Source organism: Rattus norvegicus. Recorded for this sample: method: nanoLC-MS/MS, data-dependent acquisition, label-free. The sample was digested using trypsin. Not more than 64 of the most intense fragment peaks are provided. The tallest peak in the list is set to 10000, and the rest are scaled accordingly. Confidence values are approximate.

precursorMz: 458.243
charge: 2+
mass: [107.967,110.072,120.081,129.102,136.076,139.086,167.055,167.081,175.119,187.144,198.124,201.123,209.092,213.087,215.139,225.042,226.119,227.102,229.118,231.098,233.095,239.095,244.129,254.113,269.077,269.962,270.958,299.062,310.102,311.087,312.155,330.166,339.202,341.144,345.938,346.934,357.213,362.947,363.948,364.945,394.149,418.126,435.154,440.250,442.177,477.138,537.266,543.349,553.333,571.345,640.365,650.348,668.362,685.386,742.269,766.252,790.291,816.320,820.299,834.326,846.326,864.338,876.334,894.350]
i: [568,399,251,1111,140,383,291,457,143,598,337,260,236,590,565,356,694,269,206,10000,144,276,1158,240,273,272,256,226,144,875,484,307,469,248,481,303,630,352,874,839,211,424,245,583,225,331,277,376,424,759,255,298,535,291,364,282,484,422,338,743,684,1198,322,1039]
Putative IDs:
  KDLTLNPD	95%
Mods: none
Monoisotopic mass: 914.4709 Da
Neutral mass: 914.471 Da
Cleavage: one end was not made by the enzyme
Residues the ladder does not order: K1-D2, T4-L5, P7-D8
Interpreted peaks: 187.144 is internal-LT-CO, 201.123 is internal-DL-CO, 213.087 is y2-H2O, 215.139 is internal-LT, 226.119 is b2-H2O, 227.102 is b2-NH3, 229.118 is internal-DL, 231.098 is y2, 244.129 is b2, 312.155 is internal-DLT-H2O, 330.166 is internal-DLT, 339.202 is b3-H2O, 357.213 is b3, 440.250 is b4-H2O, 543.349 is a5, 553.333 is b5-H2O, 571.345 is b5, 668.362 is b6-NH3, 685.386 is b6